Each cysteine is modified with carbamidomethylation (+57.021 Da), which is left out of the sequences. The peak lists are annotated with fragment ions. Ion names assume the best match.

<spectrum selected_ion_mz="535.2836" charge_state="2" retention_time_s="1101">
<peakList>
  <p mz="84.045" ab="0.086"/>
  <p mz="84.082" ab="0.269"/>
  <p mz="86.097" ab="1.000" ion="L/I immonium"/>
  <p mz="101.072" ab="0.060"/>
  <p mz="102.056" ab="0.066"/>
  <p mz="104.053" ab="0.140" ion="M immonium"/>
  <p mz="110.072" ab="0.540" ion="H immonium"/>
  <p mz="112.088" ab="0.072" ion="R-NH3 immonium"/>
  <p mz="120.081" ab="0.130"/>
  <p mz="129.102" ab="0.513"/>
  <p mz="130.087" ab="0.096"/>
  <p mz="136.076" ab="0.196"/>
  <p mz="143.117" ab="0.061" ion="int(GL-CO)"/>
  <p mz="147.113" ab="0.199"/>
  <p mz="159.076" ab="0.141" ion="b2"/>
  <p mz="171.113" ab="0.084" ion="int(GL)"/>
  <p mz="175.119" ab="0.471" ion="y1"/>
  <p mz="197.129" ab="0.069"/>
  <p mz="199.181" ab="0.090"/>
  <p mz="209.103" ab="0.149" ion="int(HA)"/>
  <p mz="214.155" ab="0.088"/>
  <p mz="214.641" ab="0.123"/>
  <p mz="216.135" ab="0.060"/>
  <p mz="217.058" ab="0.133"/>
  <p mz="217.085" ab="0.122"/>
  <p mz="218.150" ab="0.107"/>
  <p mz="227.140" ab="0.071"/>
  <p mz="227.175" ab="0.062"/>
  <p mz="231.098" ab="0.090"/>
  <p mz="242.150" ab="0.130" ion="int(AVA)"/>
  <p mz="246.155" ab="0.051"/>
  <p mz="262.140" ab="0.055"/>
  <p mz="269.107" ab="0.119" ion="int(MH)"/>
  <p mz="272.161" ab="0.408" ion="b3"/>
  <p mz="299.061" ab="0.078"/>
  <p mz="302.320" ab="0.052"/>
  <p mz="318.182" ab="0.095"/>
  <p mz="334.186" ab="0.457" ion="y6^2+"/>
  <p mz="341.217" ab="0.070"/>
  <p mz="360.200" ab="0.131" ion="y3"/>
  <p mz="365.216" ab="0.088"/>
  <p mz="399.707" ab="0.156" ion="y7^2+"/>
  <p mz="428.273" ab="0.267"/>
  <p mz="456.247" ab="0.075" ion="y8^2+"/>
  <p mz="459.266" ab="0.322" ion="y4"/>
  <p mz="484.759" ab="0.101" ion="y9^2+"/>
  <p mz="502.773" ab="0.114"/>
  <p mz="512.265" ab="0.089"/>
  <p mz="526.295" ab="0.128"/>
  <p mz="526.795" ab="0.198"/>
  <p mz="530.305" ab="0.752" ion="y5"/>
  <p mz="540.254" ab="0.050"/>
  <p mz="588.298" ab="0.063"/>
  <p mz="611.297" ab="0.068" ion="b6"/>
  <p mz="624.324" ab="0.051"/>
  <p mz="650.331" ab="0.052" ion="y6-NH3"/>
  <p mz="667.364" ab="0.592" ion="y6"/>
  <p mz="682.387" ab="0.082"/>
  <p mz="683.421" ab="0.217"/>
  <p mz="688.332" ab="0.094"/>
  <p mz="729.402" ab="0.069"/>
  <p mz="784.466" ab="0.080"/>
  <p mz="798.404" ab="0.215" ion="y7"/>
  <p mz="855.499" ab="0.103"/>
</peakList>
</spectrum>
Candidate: TGLMHAVANR (99%)
PTMs: none
Calculated monoisotopic mass: 1068.5498 Da
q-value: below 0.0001
Protein match: Chromosome segregation protein SMC/ coiled-coil protein (QR46_4594, A0A132NMY2)
Residues: 37-46
Observed mass: 1068.553 Da
Order not fixed by the main ion series: A8-N9

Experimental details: Origin (species): Giardia duodenalis assemblage B. Sample details: strain: WBC6; material: trophozoites; genotype: wild type (untransfected); medium: modified TYI-S-33. The peptides come from proteins digested with trypsin. Instrument = Q Exactive HF; fragmentation = HCD.